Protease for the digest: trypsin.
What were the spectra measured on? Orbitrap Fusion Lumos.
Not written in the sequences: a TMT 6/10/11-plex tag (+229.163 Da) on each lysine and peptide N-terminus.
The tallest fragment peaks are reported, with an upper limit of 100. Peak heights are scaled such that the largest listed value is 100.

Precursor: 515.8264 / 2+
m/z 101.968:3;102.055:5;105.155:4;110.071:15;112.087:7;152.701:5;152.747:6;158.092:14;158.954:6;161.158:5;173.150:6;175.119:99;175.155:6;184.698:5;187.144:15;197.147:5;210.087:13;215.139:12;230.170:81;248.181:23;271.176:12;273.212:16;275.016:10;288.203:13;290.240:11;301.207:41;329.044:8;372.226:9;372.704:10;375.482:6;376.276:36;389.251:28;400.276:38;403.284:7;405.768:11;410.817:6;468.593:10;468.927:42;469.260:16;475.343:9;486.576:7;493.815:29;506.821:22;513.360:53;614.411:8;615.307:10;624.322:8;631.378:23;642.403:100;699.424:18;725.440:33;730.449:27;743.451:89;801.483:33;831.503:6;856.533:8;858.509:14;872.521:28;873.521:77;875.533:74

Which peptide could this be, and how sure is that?
AVLETIR [near certain, 99%]

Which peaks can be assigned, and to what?
102.055 (immonium E), 112.087 (immonium R-NH3), 158.092 (y1-NH3+), 175.119 (y1+), 187.144 (int(TI-CO)), 215.139 (int(TI)), 230.170 (whole tag), 271.176 (y2-NH3+), 273.212 (a1+), 288.203 (y2+), 301.207 (b1+), 372.226 (y3-NH3+), 389.251 (y3+), 400.276 (b2+), 506.821 (parent-H2O++), 513.360 (b3+), 614.411 (a4+), 631.378 (y5+), 642.403 (b4+), 725.440 (b5-H2O+), 730.449 (y6+), 743.451 (b5+), 856.533 (b6+)

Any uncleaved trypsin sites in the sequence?
Missed sites: 0.

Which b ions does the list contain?
b1, b2, b3, b4, b5 and b6.